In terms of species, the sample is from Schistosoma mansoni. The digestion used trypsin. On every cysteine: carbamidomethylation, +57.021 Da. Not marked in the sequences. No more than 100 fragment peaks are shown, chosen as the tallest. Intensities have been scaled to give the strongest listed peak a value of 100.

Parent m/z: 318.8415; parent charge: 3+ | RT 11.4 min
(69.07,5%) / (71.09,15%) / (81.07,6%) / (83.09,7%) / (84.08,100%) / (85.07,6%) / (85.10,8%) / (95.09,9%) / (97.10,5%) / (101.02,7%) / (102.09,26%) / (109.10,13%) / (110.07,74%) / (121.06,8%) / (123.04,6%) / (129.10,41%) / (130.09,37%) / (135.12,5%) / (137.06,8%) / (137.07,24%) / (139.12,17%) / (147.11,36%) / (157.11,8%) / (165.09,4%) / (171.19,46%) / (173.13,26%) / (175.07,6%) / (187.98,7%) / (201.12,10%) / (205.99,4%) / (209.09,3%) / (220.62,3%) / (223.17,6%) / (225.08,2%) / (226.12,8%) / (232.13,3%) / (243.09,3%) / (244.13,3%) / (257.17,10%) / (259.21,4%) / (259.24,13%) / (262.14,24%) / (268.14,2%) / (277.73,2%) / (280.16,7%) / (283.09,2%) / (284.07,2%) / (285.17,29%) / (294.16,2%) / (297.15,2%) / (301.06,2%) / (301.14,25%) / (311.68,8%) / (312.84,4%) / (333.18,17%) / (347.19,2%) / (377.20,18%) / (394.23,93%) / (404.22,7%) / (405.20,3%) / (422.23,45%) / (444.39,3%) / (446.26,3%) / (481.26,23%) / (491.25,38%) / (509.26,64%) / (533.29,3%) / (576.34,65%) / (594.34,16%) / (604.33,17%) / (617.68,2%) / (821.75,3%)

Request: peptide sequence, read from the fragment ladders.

Precursor record: m/z 318.8415 | charge 3+ | neutral mass 953.503 Da.

y series | from C-terminus | start H2O + H+ (19.018):
y1 147.11: +128.09 = K
y2 262.14: +115.03 = D
y3 333.18: +71.04 = A
y4 446.26: +113.08 = L/I
y5 533.29: +87.03 = S
From the last y ion up to MH+: 421.22 = an unassigned stretch

Start at 1.007 (a proton) and follow the b series from the N-terminus:
b2 285.17: +284.16 = a gap, perhaps Q + R
b3 422.23: +137.06 = H
b4 509.26: +87.03 = S

These steps get as far as (284.16 Da)HSLADK, leaving the gaps open. Mass does not tell L from I, so L stands for either.

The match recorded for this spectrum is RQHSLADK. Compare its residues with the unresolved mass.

RQ accounts for the 284.16 gap (calc. 284.160).
Calculated mass 953.504 Da; observed 953.503 Da.

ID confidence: firm, 99%
Matched peaks: y1 = 147.11 | y2 = 262.14 | y3 = 333.18 | y4 = 446.26 | y5 = 533.29 | b2 = 285.17 | b3 = 422.23 | b4 = 509.26 | b5++ = 311.68 | b6++ = 347.19 | y1-H2O = 129.10 | y1-NH3 = 130.09 | y2-H2O = 244.13 | b2-NH3 = 268.14 | b3-H2O = 404.22 | b3-NH3 = 405.20 | b4-H2O = 491.25 | b5-H2O = 604.33 | a2 = 257.17 | a3 = 394.23 | a4 = 481.26 | parent-H2O+++ = 312.84 | int. SL-CO = 173.13 | int. SL = 201.12 | immonium K-NH3 = 84.08 | immonium H = 110.07